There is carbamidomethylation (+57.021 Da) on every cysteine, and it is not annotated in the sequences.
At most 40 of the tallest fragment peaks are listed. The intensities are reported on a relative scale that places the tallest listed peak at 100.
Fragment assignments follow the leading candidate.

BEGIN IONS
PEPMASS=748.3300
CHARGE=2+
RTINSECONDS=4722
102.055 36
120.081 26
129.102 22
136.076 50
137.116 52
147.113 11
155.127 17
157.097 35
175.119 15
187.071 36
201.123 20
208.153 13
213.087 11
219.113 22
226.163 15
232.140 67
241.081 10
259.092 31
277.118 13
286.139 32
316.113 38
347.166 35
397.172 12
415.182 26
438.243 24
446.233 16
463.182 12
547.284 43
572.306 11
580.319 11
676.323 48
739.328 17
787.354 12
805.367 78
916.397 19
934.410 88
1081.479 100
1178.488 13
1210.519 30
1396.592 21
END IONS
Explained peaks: immonium E = 102.055, immonium F = 120.081, a2+ = 129.102, b2+ = 157.097, y1+ = 175.119, internal GE = 187.071, internal TV = 201.123, y2+ = 232.140, internal EE-H2O = 241.081, internal EE = 259.092, internal EF = 277.118, b3+ = 286.139, internal GEE = 316.113, y3+ = 347.166, b4-H2O+ = 397.172, b4+ = 415.182, y4+ = 446.233, internal GEEF = 463.182, y5+ = 547.284, y6+ = 676.323, precursor-H2O++ = 739.328, y7-H2O+ = 787.354, y7+ = 805.367, y8-H2O+ = 916.397, y8+ = 934.410, y9+ = 1081.479, y10+ = 1210.519, y12+ = 1396.592
Putative IDs: {"VGEEFEEQ(deam)TVDGR": "99%"}
Modifications: deamidation on Q8 | Elemental formula: C62H94N16O27 | Monoisotopic mass: 1494.6474 Da | From protein: Cellular retinoic acid-binding protein 2 (CRABP2, P29373) | Organism: Homo sapiens | Neutral mass: 1494.645 Da

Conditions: The sample is from Homo sapiens. Protein digestion was performed with trypsin. The spectra were recorded with HCD fragmentation.